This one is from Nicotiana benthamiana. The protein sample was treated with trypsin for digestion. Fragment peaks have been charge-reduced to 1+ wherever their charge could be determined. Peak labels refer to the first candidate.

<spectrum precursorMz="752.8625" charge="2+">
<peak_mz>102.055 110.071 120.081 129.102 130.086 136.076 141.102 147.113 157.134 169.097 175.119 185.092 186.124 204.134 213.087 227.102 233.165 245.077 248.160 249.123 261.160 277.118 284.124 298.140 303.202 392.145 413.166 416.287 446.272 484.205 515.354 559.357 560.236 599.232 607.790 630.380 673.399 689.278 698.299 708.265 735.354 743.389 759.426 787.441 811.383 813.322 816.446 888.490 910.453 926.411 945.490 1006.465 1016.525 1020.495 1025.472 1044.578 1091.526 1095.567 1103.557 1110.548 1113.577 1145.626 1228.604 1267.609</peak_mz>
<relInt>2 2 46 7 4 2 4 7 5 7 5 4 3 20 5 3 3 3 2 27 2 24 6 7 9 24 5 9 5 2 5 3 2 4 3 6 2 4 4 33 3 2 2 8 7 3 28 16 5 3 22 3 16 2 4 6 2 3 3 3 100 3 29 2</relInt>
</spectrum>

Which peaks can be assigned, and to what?
y1 147.113, y2 204.134, y3 303.202, y4 416.287, y5 515.354, y6 630.380, y7 759.426, y8 816.446, y9 945.490, y10 1016.525, y11 1113.577, y12 1228.604, b2 277.118, b3 392.145, b5 560.236, b6 689.278, y1-H2O 129.102, y1-NH3 130.086, y2-H2O 186.124, y11-H2O 1095.567, a2 249.123, PA-CO internal 141.102, PA internal 169.097, DP-CO internal 185.092, DP internal 213.087, ED internal 245.077, DPA internal 284.124, PAE internal 298.140, EDPA internal 413.166, PAEGE internal 484.205, PAEGED internal 599.232, imm(E) 102.055, imm(F) 120.081

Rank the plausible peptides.
FEDPAEGEDVLVGK, 99%

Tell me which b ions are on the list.
b2, b3, b5 and b6.